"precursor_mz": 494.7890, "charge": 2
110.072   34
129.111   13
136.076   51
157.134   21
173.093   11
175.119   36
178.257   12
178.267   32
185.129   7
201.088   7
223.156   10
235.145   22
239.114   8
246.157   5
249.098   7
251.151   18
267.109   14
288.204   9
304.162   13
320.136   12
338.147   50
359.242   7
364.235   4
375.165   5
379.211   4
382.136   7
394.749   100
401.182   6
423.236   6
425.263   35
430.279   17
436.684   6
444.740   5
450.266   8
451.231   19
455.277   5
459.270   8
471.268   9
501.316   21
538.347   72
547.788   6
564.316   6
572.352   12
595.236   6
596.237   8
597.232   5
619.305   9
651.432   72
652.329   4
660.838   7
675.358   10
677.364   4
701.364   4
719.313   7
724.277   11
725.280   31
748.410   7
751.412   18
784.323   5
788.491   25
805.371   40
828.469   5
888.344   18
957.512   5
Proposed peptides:
- AEHLIHLR, 55%
- AEHLLHLR, 40%
Observed mass: 987.563 Da
Fragment matches, assuming the first: 175.12 is y1 | 288.20 is y2 | 425.26 is y3 | 538.35 is y4 | 651.43 is y5 | 788.49 is y6 | 394.75 is y6^2 | 459.27 is y7^2 | 201.09 is b2 | 338.15 is b3 | 451.23 is b4 | 564.32 is b5 | 450.27 is y7-18^2 | 320.14 is b3-18 | 173.09 is a2 | 423.24 is a4 | 223.16 is int. HL-28 | 239.11 is int. EH-28 | 249.10 is int. EH-18 | 251.15 is int. HL | 267.11 is int. EH | 364.24 is int. HLI | 110.07 is imm H

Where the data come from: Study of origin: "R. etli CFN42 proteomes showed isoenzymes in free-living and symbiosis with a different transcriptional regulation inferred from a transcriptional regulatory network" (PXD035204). Origin (species): Rhizobium etli CFN 42. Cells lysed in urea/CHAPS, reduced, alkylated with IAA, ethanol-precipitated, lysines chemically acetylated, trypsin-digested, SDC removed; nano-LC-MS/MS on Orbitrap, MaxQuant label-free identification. Experimental condition: strain: CFN42; material: free-living cells; setting: free-living culture; time: 6 h growth; medium: minimal medium with ammonium chloride and succinate. The proteins underwent trypsin digestion. Spectra from LTQ, fragmentation method HCD.